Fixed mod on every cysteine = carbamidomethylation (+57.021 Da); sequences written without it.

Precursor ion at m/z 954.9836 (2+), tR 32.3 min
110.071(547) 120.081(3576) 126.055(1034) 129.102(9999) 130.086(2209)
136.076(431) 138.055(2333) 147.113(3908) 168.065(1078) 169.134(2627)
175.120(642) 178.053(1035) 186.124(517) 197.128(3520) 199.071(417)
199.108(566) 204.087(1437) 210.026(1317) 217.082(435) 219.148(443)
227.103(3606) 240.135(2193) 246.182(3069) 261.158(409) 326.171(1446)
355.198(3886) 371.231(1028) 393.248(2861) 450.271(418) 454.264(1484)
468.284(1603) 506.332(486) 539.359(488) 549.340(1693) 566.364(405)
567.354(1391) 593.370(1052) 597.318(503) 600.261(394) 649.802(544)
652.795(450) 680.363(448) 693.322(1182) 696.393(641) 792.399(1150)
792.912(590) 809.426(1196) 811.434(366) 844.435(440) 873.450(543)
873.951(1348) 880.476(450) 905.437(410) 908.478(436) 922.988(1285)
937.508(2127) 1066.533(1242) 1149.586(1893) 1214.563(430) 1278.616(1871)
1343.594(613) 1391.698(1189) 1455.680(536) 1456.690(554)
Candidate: VPEKLEM[+15.9949]EGASESLFVK, probability 99%
Modified residues: oxidation on M7; Calculated mass: 1907.9550 Da; Precursor mass error: -1.2 ppm; Cleavages seen: 15 of 16; Organism: Homo sapiens; Measured neutral mass: 1907.953 Da
Peak identities:
129.10: y1-H2O
147.11: y1
355.20: int. PEK
227.10: int. PE
120.08: immonium F
197.13: b2
246.18: y2
393.25: y3
169.13: a2
130.09: y1-NH3
937.51: y9
1278.62: y12-CH4SO
549.34: b5-H2O
468.28: int. PEKL
454.26: b4
326.17: b3
567.35: b5
922.99: precursor-CH4SO++
1066.53: y10
809.43: y7
1391.70: y13-CH4SO
693.32: b13-H2O++
792.40: y14++
593.37: y5
371.23: int. EKL
696.39: b6
199.11: int. PE-CO
1456.69: y13 M+1
649.80: b12-H2O++
873.45: y16-CH4SO++
1455.68: y13
539.36: a5
506.33: y4
880.48: y8
217.08: int. SE
199.07: int. SE-H2O
905.44: y16++
261.16: int. LF

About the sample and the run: Sampled organism(s): Homo sapiens. Conditions of this sample: material: ejaculated spermatozoa. Enzyme used for proteolysis: trypsin. How were the ions fragmented? By HCD.